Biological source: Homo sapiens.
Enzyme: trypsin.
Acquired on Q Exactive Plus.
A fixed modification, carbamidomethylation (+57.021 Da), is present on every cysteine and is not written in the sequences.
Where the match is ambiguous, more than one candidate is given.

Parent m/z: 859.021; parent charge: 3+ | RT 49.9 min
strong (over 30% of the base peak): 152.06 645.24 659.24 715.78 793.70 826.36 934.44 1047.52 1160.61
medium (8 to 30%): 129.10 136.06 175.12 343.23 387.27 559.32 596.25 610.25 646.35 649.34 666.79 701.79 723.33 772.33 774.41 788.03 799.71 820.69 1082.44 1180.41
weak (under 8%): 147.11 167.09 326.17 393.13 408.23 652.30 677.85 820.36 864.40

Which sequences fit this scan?
S(ph)RS(ph)IEDDEEGHLICQSGDVLR (very high, 99%)

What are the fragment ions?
[(175.12, "y1+"), (387.27, "y3+"), (393.13, "b3-H3PO4+"), (559.32, "y5+"), (646.35, "y6+"), (649.34, "y11++"), (659.24, "b11-H3PO4++"), (677.85, "y12++"), (715.78, "b12-H3PO4++"), (772.33, "b13-H3PO4++"), (774.41, "y7+"), (826.36, "p-H3PO4+++"), (864.40, "y15++"), (934.44, "y8+"), (1047.52, "y9+"), (1160.61, "y10+"), (1180.41, "b10-H3PO4+")]

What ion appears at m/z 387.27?
The signal at m/z 387.27 is annotated y3+: the last 3 residues (VLR), charge 1+.

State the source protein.
Dual specificity protein kinase CLK4 (CLK4, Q9HAZ1), residues 136 to 156.